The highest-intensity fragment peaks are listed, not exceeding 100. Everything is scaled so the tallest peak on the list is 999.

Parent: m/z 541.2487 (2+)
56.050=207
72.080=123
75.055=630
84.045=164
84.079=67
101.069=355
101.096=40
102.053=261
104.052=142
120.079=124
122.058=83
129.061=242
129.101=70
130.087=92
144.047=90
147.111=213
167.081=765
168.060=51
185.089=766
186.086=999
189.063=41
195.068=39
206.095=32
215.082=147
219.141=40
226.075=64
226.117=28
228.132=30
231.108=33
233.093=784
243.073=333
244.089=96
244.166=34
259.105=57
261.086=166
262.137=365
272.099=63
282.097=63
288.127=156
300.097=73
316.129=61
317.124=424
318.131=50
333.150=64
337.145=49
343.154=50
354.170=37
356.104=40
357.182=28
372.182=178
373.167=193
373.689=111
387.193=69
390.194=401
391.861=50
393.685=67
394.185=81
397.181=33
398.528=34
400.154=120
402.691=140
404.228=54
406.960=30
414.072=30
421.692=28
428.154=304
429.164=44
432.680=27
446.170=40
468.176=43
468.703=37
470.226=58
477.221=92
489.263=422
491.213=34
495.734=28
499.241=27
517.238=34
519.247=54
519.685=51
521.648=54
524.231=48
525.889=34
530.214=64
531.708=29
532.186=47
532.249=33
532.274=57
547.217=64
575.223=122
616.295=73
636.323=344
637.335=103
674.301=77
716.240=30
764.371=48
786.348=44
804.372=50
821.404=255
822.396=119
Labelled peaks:
72.080 → imm. V
84.045 → imm. E-H2O
84.079 → imm. K-NH3
101.069 → imm. Q
102.053 → a1
104.052 → imm. M
120.079 → imm. F
129.101 → y1-H2O
130.087 → y1-NH3
147.111 → y1
233.093 → a2
243.073 → b2-H2O
261.086 → b2
262.137 → y2
300.097 → b3-H2O
317.124 → internal-MGQ
333.150 → internal-GQF
343.154 → internal-VQD
372.182 → y3-H2O
373.167 → y3-NH3
373.689 → y6-H2O(2+)
390.194 → y3
402.691 → y7-NH3(2+)
428.154 → b4-H2O
446.170 → b4
489.263 → y4
575.223 → b5-H2O
636.323 → y5
804.372 → y7-NH3
821.404 → y7
Leading candidate: EMGQFVQDK (prob. 99%)
Monoisotopic mass: 1080.4910 Da
Mass error: -7.5 ppm
Explained intensity: 47%
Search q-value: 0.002
Organism: Brassica oleracea
Precursor neutral mass: 1080.483 Da
Residues whose order the peaks leave open: E1-M2, G3-Q4

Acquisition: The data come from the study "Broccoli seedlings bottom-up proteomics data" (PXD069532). The origin of the sample is Brassica oleracea var. italica. Bottom-up proteomics of broccoli seedlings pre-treated with a biostimulant and then exposed to salt stress. Three replicates per treatment were analysed. Recorded for this sample: material: seedlings. Digestion was done with trypsin. Spectra were recorded on 6550 iFunnel Q-TOF LC/MS using HCD fragmentation.